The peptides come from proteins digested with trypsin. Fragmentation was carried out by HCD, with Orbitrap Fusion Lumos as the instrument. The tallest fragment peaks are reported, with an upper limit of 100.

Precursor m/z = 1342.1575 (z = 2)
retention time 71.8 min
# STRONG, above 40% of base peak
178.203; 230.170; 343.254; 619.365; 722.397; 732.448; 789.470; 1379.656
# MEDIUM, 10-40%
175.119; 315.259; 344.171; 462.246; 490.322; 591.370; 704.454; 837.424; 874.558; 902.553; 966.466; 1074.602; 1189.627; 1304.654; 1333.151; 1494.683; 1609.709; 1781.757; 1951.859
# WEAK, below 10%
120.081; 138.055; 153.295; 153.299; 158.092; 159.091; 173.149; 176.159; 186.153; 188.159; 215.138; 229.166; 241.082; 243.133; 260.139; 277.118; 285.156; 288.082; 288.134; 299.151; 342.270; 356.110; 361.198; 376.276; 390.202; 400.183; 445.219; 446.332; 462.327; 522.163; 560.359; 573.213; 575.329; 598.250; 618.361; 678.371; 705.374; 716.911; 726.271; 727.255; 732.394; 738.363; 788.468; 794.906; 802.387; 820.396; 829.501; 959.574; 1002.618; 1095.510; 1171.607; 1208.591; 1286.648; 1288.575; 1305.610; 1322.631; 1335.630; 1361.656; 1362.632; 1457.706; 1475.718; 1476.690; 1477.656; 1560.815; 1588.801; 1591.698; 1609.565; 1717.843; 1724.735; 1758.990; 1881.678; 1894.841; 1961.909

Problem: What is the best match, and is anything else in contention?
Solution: [+229.1629]-IFELGLGDDDGNLEEDFITWR [very strong]

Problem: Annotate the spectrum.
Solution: 120.08 immonium F, 158.09 y1-NH3, 159.09 immonium W, 175.12 y1, 215.14 internal-IT, 230.17 tag ion, 243.13 internal-EL, 260.14 internal-TW-CO, 277.12 internal-FE, 285.16 internal-GNL, 288.08 internal-GDD, 288.13 internal-TW, 315.26 a1, 343.25 b1, 344.17 y2-NH3, 361.20 y2, 390.20 internal-FEL, 400.18 internal-DGNL, 445.22 y3-NH3, 462.25 y3, 462.33 a2, 490.32 b2, 575.33 y4, 591.37 a3, 619.37 b3, 704.45 a4, 705.37 y5-NH3, 722.40 y5, 732.45 b4, 789.47 b5, 820.40 y6-NH3, 837.42 y6, 874.56 a6, 902.55 b6, 959.57 b7, 966.47 y7, 1074.60 b8, 1095.51 y8, 1171.61 b9-H2O, 1189.63 b9, 1208.59 y9, 1286.65 b10-H2O, 1304.65 b10, 1305.61 y10-NH3, 1322.63 y10, 1333.15 parent-H2O^2, 1362.63 y11-NH3, 1379.66 y11, 1457.71 b12-H2O, 1475.72 b12, 1477.66 y12-NH3, 1494.68 y12, 1560.82 a13, 1588.80 b13, 1591.70 y13-H2O, 1609.71 y13, 1717.84 b14, 1724.74 y14, 1781.76 y15, 1894.84 y16, 1951.86 y17, 1961.91 b16

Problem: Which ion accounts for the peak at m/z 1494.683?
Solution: m/z 1494.683 is identified as y12, representing the last 12 residues (DGNLEEDFITWR), charge 1+.

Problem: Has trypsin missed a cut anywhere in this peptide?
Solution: None.

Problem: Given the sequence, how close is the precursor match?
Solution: Computed m/z 1342.1581, giving -0.4 ppm error.